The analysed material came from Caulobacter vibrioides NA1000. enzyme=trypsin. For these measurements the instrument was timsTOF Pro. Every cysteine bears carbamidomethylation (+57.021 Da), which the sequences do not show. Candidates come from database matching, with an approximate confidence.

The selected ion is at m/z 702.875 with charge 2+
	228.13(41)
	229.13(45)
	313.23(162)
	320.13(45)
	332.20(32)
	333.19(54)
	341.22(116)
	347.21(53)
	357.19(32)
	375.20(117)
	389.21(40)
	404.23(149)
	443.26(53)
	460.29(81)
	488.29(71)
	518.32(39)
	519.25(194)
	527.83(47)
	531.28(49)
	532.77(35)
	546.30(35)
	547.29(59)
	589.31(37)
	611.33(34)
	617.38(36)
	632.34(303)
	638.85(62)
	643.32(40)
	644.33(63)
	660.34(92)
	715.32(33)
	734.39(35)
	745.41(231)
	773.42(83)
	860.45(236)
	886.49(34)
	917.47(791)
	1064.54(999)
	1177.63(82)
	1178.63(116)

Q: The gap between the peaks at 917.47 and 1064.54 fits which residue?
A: Spacing 147.07 -> phenylalanine (F), residue mass 147.07.

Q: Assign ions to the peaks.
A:
228.13,b(3)
313.23,a(4)
333.19,y(3)
341.22,b(4)
404.23,y(4)
460.29,a(5)
488.29,b(5)
519.25,y(5)
532.77,y(10)²⁺
589.31,y(11)²⁺
632.34,y(6)
638.85,y(12)²⁺
660.34,b(7)
745.41,y(7)
773.42,b(8)
860.45,y(8)
886.49,b(9)
917.47,y(9)
1064.54,y(10)
1177.63,y(11)
1178.63,y(11) 13C

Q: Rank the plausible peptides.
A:
* AGVLFGDLIDAASR [0.99]

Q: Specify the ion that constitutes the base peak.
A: Peak m/z 1064.54 -> y(10): the last 10 residues (FGDLIDAASR), charge 1+.

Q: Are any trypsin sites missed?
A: No, none.